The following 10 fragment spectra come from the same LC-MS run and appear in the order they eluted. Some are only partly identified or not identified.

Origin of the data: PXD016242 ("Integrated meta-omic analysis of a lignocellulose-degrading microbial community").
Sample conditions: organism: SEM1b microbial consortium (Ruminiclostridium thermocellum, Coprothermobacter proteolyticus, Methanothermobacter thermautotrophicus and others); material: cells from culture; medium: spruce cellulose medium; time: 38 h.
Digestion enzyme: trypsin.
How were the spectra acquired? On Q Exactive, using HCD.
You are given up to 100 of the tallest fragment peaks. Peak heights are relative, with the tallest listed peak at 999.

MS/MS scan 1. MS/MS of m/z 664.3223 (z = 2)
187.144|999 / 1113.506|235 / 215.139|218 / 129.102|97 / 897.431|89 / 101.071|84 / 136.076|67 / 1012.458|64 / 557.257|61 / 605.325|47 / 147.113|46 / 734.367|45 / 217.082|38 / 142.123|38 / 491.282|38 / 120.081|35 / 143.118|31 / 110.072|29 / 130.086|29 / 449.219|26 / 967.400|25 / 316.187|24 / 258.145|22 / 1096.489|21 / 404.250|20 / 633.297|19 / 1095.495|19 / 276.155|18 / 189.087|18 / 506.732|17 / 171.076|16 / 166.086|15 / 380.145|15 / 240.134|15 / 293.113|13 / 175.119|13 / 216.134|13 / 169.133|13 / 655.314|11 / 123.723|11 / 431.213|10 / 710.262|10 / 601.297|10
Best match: TITDYENSKEK (confidence 99%)
From protein: Serine hydroxymethyltransferase (glyA, A3DEB1)
Neutral mass: 1326.630 Da
Peak assignments: y_1-H2O (129.10), y_1-NH3 (130.09), imm. Y (136.08), y_1 (147.11), a_2 (187.14), int(TD-CO) (189.09), b_2 (215.14), int(SK) (216.13), int(TD) (217.08), y_2-H2O (258.15), y_2 (276.16), int(YE) (293.11), b_3 (316.19), int(TDY) (380.15), y_3 (404.25), b_4 (431.21), y_7++ (449.22), y_4 (491.28), y_8++ (506.73), y_9++ (557.26), y_5 (605.33), precursor-H2O++ (655.31), y_6 (734.37), y_7 (897.43), y_8 (1012.46), y_9-H2O (1095.50), y_9-NH3 (1096.49), y_9 (1113.51)

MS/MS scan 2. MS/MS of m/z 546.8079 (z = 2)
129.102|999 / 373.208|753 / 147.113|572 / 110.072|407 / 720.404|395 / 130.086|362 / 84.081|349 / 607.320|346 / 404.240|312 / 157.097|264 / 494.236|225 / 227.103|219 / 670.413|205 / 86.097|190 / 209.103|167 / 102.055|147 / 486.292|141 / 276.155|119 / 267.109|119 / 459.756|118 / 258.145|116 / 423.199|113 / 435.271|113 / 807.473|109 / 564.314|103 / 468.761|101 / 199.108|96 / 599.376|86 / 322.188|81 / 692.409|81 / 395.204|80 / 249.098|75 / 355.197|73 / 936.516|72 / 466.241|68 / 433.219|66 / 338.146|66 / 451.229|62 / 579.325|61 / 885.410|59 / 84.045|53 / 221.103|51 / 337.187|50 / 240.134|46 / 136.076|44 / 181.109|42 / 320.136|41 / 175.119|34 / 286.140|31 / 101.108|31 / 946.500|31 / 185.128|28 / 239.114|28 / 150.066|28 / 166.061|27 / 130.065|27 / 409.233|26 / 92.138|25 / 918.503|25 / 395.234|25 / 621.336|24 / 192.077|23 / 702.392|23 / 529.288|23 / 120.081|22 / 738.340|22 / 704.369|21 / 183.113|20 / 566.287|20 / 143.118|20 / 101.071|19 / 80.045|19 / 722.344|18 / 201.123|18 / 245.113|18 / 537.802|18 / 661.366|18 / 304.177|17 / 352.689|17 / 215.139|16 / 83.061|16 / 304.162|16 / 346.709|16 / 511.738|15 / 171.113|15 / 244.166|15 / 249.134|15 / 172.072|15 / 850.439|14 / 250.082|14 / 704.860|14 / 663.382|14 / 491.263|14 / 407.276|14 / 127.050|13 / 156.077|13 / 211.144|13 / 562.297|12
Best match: GVEHALLPEK (confidence 99%)
From protein: 3-isopropylmalate dehydratase large subunit (leuC, A3DHI4)
Neutral mass: 1091.601 Da
Peak assignments: imm. E-H2O (84.05), imm. K-NH3 (84.08), imm. L/I (86.10), imm. K (101.11), imm. E (102.06), imm. H (110.07), a_2 (129.10), y_1-NH3 (130.09), y_1 (147.11), b_2 (157.10), int(HA-CO) (181.11), int(AL) (185.13), int(PE-CO) (199.11), int(HA) (209.10), int(LP) (211.14), int(PE) (227.10), int(EH-CO) (239.11), int(EH-H2O) (249.10), a_3 (258.15), int(EH) (267.11), y_2 (276.16), b_3 (286.14), b_6++ (304.16), int(EHA-H2O) (320.14), int(HAL) (322.19), int(EHA) (338.15), y_3-H2O (355.20), y_3 (373.21), a_4 (395.20), y_7-H2O++ (395.23), y_7++ (404.24), b_8++ (409.23), b_4 (423.20), int(HALL) (435.27), int(EHAL) (451.23), y_8-H2O++ (459.76), a_5 (466.24), y_8++ (468.76), y_4 (486.29), b_5 (494.24), precursor-H2O++ (537.80), a_6 (579.33), y_5 (599.38), b_6 (607.32), y_6 (670.41), a_7 (692.41), b_7-H2O (702.39), b_7 (720.40), y_7 (807.47), y_8-H2O (918.50), y_8 (936.52), b_9 (946.50)

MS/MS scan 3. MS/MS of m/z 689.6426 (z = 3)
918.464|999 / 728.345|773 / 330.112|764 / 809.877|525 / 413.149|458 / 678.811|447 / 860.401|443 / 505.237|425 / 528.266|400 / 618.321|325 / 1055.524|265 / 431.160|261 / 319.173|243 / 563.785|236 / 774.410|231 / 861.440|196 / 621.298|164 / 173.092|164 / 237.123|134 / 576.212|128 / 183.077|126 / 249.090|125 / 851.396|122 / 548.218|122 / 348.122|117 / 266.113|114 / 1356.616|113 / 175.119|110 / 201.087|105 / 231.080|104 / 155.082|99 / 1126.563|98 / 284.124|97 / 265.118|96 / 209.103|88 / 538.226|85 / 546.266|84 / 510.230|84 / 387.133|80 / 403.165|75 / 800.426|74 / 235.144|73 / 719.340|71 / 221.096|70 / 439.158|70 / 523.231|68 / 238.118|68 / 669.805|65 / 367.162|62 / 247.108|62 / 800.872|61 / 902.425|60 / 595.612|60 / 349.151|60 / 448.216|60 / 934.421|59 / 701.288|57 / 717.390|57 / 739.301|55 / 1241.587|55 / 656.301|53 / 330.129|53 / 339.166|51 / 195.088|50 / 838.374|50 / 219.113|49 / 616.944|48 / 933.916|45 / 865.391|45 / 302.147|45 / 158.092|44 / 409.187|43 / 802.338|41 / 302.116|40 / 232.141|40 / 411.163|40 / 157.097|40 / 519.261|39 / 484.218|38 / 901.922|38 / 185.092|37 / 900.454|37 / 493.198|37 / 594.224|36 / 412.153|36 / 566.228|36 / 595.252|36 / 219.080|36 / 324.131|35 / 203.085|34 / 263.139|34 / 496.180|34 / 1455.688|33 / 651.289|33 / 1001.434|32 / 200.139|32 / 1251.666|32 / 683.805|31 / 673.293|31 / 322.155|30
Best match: EAM[Oxidation]TYVDDAHGSGVLGESGR (confidence 99%)
From protein: 8-amino-7-ketopelargonate synthase (SAMN05660923_01919, A0A1H2ZYZ6)
Neutral mass: 2065.906 Da
Peak assignments: int(GV) (157.10), y_1-NH3 (158.09), a_2 (173.09), y_1 (175.12), b_2-H2O (183.08), int(HG) (195.09), b_2 (201.09), int(AH) (209.10), int(AM[Oxidation]) (219.08), int(M[Oxidation]T-CO) (221.10), int(M[Oxidation]T-H2O) (231.08), y_2 (232.14), int(YV-CO) (235.14), int(TY-CO) (237.12), int(TY-H2O) (247.11), int(M[Oxidation]T) (249.09), int(YV) (263.14), int(TY) (265.12), b_3-CH4SO (284.12), y_3-NH3 (302.15), y_3 (319.17), int(DAH) (324.13), b_3-H2O (330.11), int(VDD) (330.13), b_3 (348.12), int(M[Oxidation]TY) (412.15), b_4-H2O (431.16), int(DDAH) (439.16), y_4 (448.22), y_5 (505.24), y_11-H2O++ (519.26), y_11++ (528.27), y_12++ (563.79), b_10-H2O++ (566.23), b_5-H2O (594.22), y_6 (618.32), y_13++ (621.30), y_14-H2O++ (669.81), y_14++ (678.81), y_7 (717.39), y_15-H2O++ (719.34), y_15++ (728.35), y_8 (774.41), y_16-H2O++ (800.87), y_16++ (809.88), y_17-H2O++ (851.40), y_17++ (860.40), y_9 (861.44), y_10-H2O (900.45), y_18-CH4SO++ (901.92), y_18-CH4SO++ M+1 (902.43), y_10 (918.46), y_18++ (933.92), y_18++ M+1 (934.42), y_11 (1055.52), y_12 (1126.56), y_13 (1241.59), y_14 (1356.62), y_15 (1455.69)

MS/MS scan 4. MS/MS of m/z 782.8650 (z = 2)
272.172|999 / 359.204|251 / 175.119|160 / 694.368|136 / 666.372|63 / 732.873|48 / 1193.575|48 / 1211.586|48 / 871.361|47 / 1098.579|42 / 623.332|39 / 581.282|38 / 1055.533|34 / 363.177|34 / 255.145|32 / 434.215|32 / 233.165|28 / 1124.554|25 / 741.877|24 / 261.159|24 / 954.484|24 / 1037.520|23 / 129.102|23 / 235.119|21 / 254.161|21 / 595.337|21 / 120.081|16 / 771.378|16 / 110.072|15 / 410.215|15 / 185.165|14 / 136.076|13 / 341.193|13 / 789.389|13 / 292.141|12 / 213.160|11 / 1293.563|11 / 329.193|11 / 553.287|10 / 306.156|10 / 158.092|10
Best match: IFAGPHAPYTC[Trioxidation]SPR (confidence 90%)
From protein: 5-methylthioadenosine/S-adenosylhomocysteine deaminase (mtaD, F4LQQ2)
Neutral mass: 1563.715 Da
Peak assignments: imm. H (110.07), imm. F (120.08), imm. Y (136.08), y_1-NH3 (158.09), y_1 (175.12), a_2 (233.17), int(PH) (235.12), y_2-H2O (254.16), y_2-NH3 (255.15), b_2 (261.16), y_2 (272.17), int(GPH) (292.14), int(PHA) (306.16), y_3-H2O (341.19), y_3 (359.20), int(AGPH) (363.18), a_6 (595.34), b_6 (623.33), a_7 (666.37), b_7 (694.37), y_7 (871.36), b_9 (954.48), b_10-H2O (1037.52), b_10 (1055.53), b_12 (1293.56)

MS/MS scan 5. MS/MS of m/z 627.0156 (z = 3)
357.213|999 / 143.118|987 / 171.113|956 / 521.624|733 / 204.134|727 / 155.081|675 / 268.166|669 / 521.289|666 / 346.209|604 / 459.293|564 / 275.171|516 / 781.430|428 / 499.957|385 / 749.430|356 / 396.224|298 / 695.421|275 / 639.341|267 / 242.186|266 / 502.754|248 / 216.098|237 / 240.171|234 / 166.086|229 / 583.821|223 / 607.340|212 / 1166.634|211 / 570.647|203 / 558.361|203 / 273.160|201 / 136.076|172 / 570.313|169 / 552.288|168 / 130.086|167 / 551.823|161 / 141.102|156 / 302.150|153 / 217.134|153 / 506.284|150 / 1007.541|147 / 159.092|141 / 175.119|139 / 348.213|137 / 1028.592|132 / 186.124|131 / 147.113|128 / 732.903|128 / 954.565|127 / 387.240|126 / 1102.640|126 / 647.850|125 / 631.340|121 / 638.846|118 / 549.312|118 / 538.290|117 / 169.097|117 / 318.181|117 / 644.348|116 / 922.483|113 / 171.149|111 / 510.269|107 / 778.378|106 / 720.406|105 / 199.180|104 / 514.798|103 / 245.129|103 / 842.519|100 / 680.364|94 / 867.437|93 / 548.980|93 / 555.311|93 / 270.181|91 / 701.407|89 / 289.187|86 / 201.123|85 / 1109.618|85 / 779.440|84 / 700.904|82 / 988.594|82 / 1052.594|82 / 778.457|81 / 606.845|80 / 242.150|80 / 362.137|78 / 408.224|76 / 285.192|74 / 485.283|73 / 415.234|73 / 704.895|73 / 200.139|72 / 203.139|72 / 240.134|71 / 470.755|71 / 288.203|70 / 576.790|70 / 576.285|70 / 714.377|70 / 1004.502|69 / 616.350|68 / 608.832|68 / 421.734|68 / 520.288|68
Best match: no confident match
Neutral mass: 1878.025 Da

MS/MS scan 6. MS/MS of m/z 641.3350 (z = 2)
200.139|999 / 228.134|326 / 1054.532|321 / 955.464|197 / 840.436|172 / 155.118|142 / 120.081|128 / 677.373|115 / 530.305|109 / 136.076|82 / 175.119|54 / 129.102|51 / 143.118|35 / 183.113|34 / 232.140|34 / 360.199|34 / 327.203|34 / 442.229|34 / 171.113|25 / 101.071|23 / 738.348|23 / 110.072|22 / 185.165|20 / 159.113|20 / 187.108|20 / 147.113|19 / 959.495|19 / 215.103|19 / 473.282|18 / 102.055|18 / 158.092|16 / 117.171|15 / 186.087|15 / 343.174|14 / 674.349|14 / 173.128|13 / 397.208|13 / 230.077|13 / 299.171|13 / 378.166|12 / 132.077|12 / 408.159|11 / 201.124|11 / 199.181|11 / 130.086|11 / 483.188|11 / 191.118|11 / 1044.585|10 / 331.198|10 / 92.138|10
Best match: [Carbamidomethyl]-GIVDYFGLQGR (confidence 70%)
Neutral mass: 1280.655 Da
Peak assignments: imm. Q (101.07), imm. F (120.08), imm. Y (136.08), int(GL-CO) (143.12), y_1-NH3 (158.09), int(GL) (171.11), y_1 (175.12), int(QG) (186.09), int(VD-CO) (187.11), a_2 (200.14), int(VD) (215.10), b_2 (228.13), y_2 (232.14), int(GLQ) (299.17), b_3 (327.20), y_3-NH3 (343.17), y_3 (360.20), int(VDY) (378.17), b_4 (442.23), y_4 (473.28), int(DYFG) (483.19), y_5 (530.31), y_6 (677.37), y_7 (840.44), y_8 (955.46), y_9 (1054.53)

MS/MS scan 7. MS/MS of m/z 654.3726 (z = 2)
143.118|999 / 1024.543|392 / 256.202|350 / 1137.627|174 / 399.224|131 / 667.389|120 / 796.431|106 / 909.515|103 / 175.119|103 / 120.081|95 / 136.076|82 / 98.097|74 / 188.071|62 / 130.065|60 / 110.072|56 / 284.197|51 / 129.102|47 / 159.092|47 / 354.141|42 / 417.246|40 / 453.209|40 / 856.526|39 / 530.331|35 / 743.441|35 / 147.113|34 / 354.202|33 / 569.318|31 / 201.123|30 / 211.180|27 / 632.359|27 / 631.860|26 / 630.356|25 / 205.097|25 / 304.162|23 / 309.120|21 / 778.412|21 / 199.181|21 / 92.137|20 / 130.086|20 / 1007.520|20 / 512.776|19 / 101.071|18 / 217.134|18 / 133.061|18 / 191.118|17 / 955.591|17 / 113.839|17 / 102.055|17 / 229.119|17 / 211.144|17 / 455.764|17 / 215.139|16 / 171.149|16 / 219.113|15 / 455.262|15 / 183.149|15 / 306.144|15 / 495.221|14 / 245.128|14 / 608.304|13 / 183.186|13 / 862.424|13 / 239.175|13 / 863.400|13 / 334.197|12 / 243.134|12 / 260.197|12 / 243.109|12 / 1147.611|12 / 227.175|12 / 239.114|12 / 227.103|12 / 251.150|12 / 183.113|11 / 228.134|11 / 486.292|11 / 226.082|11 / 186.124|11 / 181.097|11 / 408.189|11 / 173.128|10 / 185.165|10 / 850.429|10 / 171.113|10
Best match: [Carbamidomethyl]-ILDIEHLLER (confidence 80%)
Neutral mass: 1306.731 Da
Peak assignments: imm. E (102.06), imm. H (110.07), a_1 (143.12), b_1 (171.11), y_1 (175.12), int(LL-CO) (199.18), int(LD-CO) (201.12), int(IE-CO) (215.14), int(LL) (227.18), int(LD) (229.12), int(IE) (243.13), int(HL) (251.15), a_2 (256.20), b_2 (284.20), y_2 (304.16), y_5++ (334.20), b_3 (399.22), y_3 (417.25), y_7++ (455.26), y_7++ M+1 (455.76), int(DIEH) (495.22), y_8++ (512.78), y_4 (530.33), y_9++ (569.32), y_5 (667.39), b_6 (778.41), y_6 (796.43), y_7 (909.52), y_8-NH3 (1007.52), y_8 (1024.54), y_9 (1137.63)

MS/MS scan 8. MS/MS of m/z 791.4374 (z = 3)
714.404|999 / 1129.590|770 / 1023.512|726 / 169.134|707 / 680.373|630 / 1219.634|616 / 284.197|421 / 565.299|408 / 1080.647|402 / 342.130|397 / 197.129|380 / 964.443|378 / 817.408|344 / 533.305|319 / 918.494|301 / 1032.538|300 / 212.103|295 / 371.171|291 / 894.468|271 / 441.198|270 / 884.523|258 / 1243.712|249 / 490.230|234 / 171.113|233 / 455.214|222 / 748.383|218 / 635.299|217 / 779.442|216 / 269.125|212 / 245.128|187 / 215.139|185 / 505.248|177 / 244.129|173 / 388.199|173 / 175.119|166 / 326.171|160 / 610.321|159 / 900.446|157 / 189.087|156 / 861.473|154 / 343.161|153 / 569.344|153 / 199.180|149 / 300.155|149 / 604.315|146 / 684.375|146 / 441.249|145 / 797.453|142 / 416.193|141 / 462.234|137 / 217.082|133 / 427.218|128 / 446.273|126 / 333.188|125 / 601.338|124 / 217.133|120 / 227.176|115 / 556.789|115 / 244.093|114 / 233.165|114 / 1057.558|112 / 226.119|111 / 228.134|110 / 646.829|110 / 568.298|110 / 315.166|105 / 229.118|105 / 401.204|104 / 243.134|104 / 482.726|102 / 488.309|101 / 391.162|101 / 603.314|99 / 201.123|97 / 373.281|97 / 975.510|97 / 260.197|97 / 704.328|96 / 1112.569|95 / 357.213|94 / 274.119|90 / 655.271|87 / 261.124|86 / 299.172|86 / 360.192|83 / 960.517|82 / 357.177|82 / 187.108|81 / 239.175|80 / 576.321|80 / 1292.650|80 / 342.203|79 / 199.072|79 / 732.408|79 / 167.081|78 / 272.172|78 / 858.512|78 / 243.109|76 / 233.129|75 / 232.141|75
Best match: GLILDKPFPVYPNGFPEDIIK (confidence 99%)
From protein: Phosphopentomutase (deoB, A3DD83)
Neutral mass: 2371.290 Da
Peak assignments: b_2 (171.11), y_2 (260.20), int(PNG) (269.13), b_3 (284.20), int(PED) (342.13), int(ILD) (342.20), int(LDK) (357.21), int(PVY) (360.19), y_3 (373.28), int(PNGF) (416.19), int(PFPV) (441.25), int(PEDI) (455.21), y_4 (488.31), y_10-NH3++ (556.79), y_10++ (565.30), int(PEDII) (568.30), int(PFPVY) (604.32), y_11++ (646.83), y_6 (714.40), y_7 (861.47), b_8 (884.52), y_8 (918.49), y_9 (1032.54), b_10 (1080.65), y_10-NH3 (1112.57), y_10 (1129.59), b_11 (1243.71), y_11 (1292.65)

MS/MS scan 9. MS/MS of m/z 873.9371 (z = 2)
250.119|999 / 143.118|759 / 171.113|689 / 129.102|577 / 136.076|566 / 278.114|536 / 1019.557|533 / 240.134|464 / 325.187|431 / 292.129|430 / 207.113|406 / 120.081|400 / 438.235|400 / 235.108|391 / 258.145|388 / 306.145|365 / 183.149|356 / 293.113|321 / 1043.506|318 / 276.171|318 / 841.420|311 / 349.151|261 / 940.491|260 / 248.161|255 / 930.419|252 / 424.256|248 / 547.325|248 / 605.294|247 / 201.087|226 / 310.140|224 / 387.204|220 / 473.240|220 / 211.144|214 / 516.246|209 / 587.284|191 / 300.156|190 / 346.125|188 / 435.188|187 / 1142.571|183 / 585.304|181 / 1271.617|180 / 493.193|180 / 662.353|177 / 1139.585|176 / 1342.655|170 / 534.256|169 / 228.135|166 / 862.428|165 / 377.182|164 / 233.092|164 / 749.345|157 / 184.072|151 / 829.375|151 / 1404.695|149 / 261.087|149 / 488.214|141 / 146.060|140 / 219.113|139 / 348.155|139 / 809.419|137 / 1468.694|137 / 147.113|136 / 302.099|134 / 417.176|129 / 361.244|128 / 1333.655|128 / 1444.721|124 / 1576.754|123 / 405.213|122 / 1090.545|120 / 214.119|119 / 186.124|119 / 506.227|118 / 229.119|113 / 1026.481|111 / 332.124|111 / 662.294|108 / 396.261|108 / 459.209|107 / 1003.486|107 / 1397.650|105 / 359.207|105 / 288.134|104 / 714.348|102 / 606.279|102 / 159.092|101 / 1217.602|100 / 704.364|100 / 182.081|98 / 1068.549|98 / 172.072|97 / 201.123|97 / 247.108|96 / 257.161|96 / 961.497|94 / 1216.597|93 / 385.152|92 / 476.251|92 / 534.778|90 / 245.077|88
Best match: AVSFAEVLTDEFKQY (confidence 99%)
From protein: Serine hydroxymethyltransferase (glyA, A3DEB1)
Neutral mass: 1745.860 Da
Peak assignments: imm. F (120.08), imm. Y (136.08), a_2 (143.12), b_2 (171.11), y_1 (182.08), b_3-H2O (240.13), b_3 (258.15), int(SFA-H2O) (288.13), y_2-H2O (292.13), y_2-NH3 (293.11), int(AEV) (300.16), int(SFA) (306.15), y_2 (310.14), int(TDE) (346.13), int(FAE) (348.16), b_4-H2O (387.20), b_4 (405.21), int(SFAE) (435.19), y_3 (438.24), int(LTDE) (459.21), b_5 (476.25), int(TDEF) (493.19), y_4 (585.30), b_6-H2O (587.28), b_6 (605.29), b_7 (704.36), y_5 (714.35), y_6 (829.38), y_7 (930.42), y_8-NH3 (1026.48), y_8 (1043.51), y_9 (1142.57), y_10 (1271.62), y_11 (1342.66), y_13 (1576.75)

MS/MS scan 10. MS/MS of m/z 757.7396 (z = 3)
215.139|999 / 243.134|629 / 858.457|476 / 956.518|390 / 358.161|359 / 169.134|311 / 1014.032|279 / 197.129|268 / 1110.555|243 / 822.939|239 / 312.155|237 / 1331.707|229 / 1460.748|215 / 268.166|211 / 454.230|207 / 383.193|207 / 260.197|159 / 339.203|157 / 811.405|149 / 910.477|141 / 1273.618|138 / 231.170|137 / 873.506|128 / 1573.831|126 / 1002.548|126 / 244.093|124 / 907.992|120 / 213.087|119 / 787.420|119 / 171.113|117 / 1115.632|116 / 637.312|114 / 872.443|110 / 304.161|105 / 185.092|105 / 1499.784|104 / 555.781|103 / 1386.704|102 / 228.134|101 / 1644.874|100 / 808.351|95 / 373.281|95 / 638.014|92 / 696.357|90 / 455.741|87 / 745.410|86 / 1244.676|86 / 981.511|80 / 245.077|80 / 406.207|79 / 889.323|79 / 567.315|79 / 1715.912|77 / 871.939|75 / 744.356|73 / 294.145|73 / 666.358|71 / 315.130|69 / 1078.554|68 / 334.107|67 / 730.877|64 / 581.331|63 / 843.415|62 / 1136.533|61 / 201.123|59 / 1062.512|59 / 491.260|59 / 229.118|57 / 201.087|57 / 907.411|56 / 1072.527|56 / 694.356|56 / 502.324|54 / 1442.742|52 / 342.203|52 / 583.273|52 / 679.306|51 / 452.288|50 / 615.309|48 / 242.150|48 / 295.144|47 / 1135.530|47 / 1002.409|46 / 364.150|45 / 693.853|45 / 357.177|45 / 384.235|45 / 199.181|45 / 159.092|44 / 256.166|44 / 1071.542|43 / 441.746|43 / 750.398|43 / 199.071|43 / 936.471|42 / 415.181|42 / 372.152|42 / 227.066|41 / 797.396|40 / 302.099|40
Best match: LNRPSNEVAEYLLNEAGVAVL (confidence 99%)
From protein: Aminotransferase (COPRO5265_1194, B5Y9Q5)
Neutral mass: 2270.197 Da
Peak assignments: b_2 (228.13), y_2 (231.17), b_3 (384.24), b_7++ (406.21), b_8++ (455.74), b_9++ (491.26), b_10++ (555.78), b_11++ (637.31), b_12++ (693.85), b_12++ M+1 (694.36), b_13++ (750.40), b_7 (811.41), b_15++ (871.94), b_15++ M+1 (872.44), b_8 (910.48), b_9 (981.51), y_19-NH3++ (1014.03), b_10 (1110.56), b_11 (1273.62), b_12 (1386.70), b_13 (1499.78)